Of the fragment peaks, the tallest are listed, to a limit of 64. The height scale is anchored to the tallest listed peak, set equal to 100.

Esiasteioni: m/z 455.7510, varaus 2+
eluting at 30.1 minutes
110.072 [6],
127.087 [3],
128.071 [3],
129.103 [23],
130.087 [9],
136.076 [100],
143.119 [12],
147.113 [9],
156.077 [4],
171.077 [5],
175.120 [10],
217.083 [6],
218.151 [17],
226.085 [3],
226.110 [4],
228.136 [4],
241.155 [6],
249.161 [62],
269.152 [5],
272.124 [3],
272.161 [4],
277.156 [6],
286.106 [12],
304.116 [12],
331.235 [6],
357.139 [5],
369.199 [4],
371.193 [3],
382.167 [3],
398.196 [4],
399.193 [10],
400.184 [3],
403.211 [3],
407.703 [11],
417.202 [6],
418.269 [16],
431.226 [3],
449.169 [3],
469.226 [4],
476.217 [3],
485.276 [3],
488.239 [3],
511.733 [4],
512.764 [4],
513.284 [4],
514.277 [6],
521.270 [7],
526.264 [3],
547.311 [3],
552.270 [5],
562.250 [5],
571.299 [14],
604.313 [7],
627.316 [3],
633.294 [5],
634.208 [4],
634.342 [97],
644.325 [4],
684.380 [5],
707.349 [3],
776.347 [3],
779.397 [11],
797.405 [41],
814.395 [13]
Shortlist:
  LYSESLAK | very high, 99%
Explained intensity: 66%
Bonds covered: 7 of 7
From protein: Rab GDP dissociation inhibitor (GDI2, A0ABM5GLL2)
Organism: Pogona vitticeps
Neutral mass: 909.487 Da
Order not shown by the fragments: none
Annotated peaks:
110.072 [6] unknown,
127.087 [3] unknown,
128.071 [3] unknown,
129.103 [23] y1-H2O,
130.087 [9] y1-NH3,
136.076 [100] immonium Y,
143.119 [12] unknown,
147.113 [9] y1,
156.077 [4] unknown,
171.077 [5] unknown,
175.120 [10] unknown,
217.083 [6] internal SE,
218.151 [17] y2,
226.085 [3] unknown,
226.110 [4] unknown,
228.136 [4] unknown,
241.155 [6] unknown,
249.161 [62] a2,
269.152 [5] unknown,
272.124 [3] unknown,
272.161 [4] internal SLA,
277.156 [6] b2,
286.106 [12] internal SES-H2O,
304.116 [12] internal SES,
331.235 [6] y3,
357.139 [5] unknown,
369.199 [4] unknown,
371.193 [3] unknown,
382.167 [3] unknown,
398.196 [4] unknown,
399.193 [10] unknown,
400.184 [3] unknown,
403.211 [3] unknown,
407.703 [11] unknown,
417.202 [6] internal SESL,
418.269 [16] y4,
431.226 [3] unknown,
449.169 [3] unknown,
469.226 [4] unknown,
476.217 [3] unknown,
485.276 [3] unknown,
488.239 [3] unknown,
511.733 [4] unknown,
512.764 [4] unknown,
513.284 [4] unknown,
514.277 [6] unknown,
521.270 [7] unknown,
526.264 [3] unknown,
547.311 [3] y5,
552.270 [5] unknown,
562.250 [5] b5-H2O,
571.299 [14] unknown,
604.313 [7] unknown,
627.316 [3] unknown,
633.294 [5] unknown,
634.208 [4] unknown,
634.342 [97] y6,
644.325 [4] unknown,
684.380 [5] unknown,
707.349 [3] unknown,
776.347 [3] unknown,
779.397 [11] y7-H2O,
797.405 [41] y7,
814.395 [13] unknown

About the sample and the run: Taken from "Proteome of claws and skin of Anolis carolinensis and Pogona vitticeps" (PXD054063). The study's record names Anolis carolinensis and Pogona vitticeps. Tissue lysed in urea/thiourea/CHAPSO/DTT at 70 °C, homogenized, reduced, alkylated, SP3 bead cleanup, trypsin/LysC digestion, SPE; nano-LC Ultimate 3000 with Orbitrap Exploris 480 and FAIMS. Sample details: material: back skin. Proteolytic enzyme: trypsin. Spectra were recorded on Orbitrap Exploris 480 using HCD fragmentation.